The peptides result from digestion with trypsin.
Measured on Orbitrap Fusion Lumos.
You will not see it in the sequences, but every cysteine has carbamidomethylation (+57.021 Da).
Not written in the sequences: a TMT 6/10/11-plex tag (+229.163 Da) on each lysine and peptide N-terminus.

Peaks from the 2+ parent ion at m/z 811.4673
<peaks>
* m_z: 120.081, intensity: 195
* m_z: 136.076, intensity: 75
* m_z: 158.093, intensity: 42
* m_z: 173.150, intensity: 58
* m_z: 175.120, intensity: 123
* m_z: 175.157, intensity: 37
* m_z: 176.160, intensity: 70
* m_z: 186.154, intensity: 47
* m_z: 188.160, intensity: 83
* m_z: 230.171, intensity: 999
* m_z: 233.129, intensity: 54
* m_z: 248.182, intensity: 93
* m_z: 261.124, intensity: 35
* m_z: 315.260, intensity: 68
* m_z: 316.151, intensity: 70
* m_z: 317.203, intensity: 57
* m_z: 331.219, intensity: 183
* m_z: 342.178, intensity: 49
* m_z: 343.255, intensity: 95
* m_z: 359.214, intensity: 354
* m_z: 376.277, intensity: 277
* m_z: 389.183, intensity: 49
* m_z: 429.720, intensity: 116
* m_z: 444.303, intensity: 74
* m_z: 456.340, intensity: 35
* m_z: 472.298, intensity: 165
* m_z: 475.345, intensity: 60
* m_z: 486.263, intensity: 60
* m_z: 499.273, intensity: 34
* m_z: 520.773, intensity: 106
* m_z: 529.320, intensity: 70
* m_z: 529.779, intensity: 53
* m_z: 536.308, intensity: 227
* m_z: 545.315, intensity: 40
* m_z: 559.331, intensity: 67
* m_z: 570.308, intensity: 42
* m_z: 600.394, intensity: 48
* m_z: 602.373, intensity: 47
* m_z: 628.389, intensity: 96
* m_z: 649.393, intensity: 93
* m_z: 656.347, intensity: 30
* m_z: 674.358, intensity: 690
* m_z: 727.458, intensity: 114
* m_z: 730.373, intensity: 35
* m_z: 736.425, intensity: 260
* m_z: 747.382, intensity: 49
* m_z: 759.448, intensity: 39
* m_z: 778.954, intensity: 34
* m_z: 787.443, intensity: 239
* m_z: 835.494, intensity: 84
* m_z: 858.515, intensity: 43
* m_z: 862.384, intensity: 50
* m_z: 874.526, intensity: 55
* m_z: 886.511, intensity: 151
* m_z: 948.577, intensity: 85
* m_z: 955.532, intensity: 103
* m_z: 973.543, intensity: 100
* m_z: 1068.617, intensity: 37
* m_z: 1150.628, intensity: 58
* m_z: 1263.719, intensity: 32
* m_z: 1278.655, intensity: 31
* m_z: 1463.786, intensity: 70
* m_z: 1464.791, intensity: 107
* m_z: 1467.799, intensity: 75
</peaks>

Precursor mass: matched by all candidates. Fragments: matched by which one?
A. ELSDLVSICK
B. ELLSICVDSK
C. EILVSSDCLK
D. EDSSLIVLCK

A, that is, ELSDLVSICK.

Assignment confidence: almost certain, 99%
Assigned peaks:
230.17,whole tag
316.15,int. LSD
331.22,a1
359.21,b1
376.28,y1
444.30,a2
472.30,b2
536.31,y2
559.33,b3
649.39,y3
656.35,b4-H2O
674.36,b4
736.43,y4
759.45,a5
787.44,b5
835.49,y5
858.52,a6
886.51,b6
948.58,y6
955.53,b7-H2O
973.54,b7
1068.62,b8-H2O
1150.63,y8
1263.72,y9
Probable co-eluting peptide: LEGVVFPYQPSR, 2+, precursor 810.95. Ions: y1 175.12, b3 529.32, b4 628.39, b5 727.46, y6 747.38, b6 874.53, y11 1278.66